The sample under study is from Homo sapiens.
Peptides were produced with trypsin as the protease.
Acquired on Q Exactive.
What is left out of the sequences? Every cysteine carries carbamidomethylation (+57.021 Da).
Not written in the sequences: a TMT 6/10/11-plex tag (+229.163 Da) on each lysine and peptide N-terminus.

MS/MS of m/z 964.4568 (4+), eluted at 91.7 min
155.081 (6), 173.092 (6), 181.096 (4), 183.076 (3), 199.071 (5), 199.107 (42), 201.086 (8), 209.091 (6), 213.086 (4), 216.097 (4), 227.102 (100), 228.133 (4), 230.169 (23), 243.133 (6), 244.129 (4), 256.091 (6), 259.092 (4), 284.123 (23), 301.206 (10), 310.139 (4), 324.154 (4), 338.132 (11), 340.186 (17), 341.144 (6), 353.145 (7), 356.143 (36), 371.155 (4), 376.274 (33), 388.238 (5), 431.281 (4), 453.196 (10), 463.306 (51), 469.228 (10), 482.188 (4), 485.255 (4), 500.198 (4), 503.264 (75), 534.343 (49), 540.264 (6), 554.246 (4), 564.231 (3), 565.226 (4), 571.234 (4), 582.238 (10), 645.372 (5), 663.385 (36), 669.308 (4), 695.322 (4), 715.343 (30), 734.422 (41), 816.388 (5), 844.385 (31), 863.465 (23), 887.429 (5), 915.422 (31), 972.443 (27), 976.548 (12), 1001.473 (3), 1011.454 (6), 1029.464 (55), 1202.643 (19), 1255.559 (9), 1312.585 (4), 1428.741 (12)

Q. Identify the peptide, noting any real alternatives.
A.
  ASDPDEAGGPEGSEAVQSGTPEEPEPELEAEASK, 0.99

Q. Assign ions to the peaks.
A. 376.274 y_1, 463.306 y_2, 534.343 y_3, 663.385 y_4, 734.422 y_5, 863.465 y_6, 976.548 y_7, 1202.643 y_9, 1428.741 y_11, 301.206 b_1, 388.238 b_2, 503.264 b_3, 715.343 b_5, 844.385 b_6, 915.422 b_7, 972.443 b_8, 1029.464 b_9, 1255.559 b_11, 1312.585 b_12, 645.372 y_4-H2O, 485.255 b_3-H2O, 1011.454 b_9-H2O, 816.388 a_6, 887.429 a_7, 1001.473 a_9, 155.081 GP internal, 173.092 EA-CO internal, 181.096 TP-H2O internal, 183.076 EA-H2O internal, 199.107 TP internal, 201.086 EA internal, 209.091 PE-H2O internal, 213.086 DP internal, 216.097 QS internal, 227.102 PE internal, 228.133 VQ internal, 243.133 EL internal, 259.092 EE internal, 284.123 GPE internal, 324.154 PEP internal, 338.132 PEE-H2O internal, 340.186 PEL internal, 341.144 GGPE internal, 356.143 PEE internal, 371.155 PEGS internal, 453.196 PEEP internal, 469.228 EPEL internal, 500.198 PEGSE internal, 540.264 PELEA internal, 571.234 PEGSEA internal, 582.238 PEEPE internal, 669.308 PELEAE internal, 695.322 PEPELE internal, 230.169 intact tag

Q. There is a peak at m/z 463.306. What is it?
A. That's y_2 at m/z 463.306, in other words the last 2 residues (SK), charge 1+.

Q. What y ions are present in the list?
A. y1, y2, y3, y4, y5, y6, y7, y9 and y11.